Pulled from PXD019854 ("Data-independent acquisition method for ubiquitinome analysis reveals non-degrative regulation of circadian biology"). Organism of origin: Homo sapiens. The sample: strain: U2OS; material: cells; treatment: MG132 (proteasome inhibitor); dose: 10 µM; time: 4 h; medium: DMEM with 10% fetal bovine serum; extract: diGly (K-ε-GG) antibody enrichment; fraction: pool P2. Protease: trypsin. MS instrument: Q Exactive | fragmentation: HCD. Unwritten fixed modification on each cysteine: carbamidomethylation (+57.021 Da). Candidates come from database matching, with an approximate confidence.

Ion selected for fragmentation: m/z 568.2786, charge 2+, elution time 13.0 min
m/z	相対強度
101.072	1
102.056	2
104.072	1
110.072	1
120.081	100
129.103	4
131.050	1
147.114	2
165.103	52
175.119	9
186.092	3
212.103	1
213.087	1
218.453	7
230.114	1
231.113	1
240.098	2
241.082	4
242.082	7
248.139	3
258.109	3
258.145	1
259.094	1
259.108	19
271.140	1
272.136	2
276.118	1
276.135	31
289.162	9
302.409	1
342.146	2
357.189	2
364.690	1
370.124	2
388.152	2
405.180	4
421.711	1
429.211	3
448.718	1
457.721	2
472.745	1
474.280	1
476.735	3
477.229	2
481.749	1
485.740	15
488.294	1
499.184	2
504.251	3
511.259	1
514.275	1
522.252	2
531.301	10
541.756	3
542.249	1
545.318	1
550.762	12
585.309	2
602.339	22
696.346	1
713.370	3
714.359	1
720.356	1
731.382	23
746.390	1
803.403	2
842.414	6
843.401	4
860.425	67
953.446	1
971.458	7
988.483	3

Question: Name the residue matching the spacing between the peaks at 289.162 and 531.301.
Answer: It works out to 242.139, which fits lysine (K) with a diglycine remnant of ubiquitin (residue mass 242.138).

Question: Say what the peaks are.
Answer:
ion	m/z
y1+ +R	175.12
y2+ +N	289.16
y3+ +K(gg)	531.30
y4+ +A	602.34
y5+ +E	731.38
y6+ +E	860.43
y7+ +Q	988.48
b2+ +FQ	276.14
b3+ +E	405.18
y2-NH3+	272.14
y3-NH3+	514.28
y4-NH3+	585.31
y5-H2O+	713.37
y5-NH3+	714.36
y5-H2O++	357.19
y6-H2O+	842.41
y6-NH3+	843.40
y6-H2O++	421.71
y7-NH3+	971.46
y7-H2O++	485.74
b2-NH3+	259.11
b3-NH3+	388.15
a2+	248.14
int. QE-CO	230.11
int. QE-H2O	240.10
int. EE-H2O	241.08
int. QE	258.11
int. EE	259.09
immonium Q	101.07
immonium E	102.06
immonium F	120.08

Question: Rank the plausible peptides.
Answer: FQEEAK(gg)NR, 99%

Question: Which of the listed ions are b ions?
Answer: b2 and b3.

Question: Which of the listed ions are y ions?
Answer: y1, y2, y3, y4, y5, y6 and y7.

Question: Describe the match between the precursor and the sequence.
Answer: The calculated value is m/z 568.2782, and the resulting error is +0.8 ppm.